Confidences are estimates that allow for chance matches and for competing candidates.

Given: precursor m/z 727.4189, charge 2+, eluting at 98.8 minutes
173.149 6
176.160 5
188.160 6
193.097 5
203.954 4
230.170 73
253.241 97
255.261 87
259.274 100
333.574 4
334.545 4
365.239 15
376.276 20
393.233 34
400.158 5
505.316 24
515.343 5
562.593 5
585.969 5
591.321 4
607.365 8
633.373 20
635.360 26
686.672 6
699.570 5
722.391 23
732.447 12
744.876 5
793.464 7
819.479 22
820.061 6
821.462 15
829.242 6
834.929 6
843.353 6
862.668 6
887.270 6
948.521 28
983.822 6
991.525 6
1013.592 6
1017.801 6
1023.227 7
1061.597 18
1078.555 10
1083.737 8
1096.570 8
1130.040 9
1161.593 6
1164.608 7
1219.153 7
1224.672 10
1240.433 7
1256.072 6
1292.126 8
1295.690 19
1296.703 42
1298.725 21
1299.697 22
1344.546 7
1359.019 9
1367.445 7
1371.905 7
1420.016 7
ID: [TMT6plex]-YLESVQEK[TMT6plex] (prob. 0.99)
Modified residues: a TMT 6/10/11-plex tag on the N-terminus and a TMT 6/10/11-plex tag on K8 | Chemical formula: C60[13C]8H110N12[15N]2O20 | Mass error: +0.2 ppm | Backbone bonds with an ion: 7 of 7 | From protein: Cytochrome c oxidase subunit 5A, mitochondrial (MGAL_10B070597, A0A8B6C1B9) | Taxon: Mytilus galloprovincialis | Precursor neutral mass: 1452.823 Da | Order not fixed by the main ion series: none
Assignments: 230.170 = intact tag; 365.239 = a1; 376.276 = y1; 393.233 = b1; 505.316 = y2; 607.365 = a3; 633.373 = y3; 635.360 = b3; 722.391 = b4; 732.447 = y4; 793.464 = a5; 819.479 = y5; 821.462 = b5; 948.521 = y6; 1061.597 = y7; 1078.555 = b7

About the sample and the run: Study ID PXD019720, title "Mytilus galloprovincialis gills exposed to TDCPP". Derived from Mytilus galloprovincialis. Recorded for this sample: run type: fraction series; material: gills; mixed conditions: control, solvent control (acetone) and TDCPP 10 µg/L at 7 and 28 days; extract: high pH reversed-phase peptide fraction; fraction: fraction 3. The digestion used trypsin. Instrument of acquisition: LTQ Orbitrap Elite.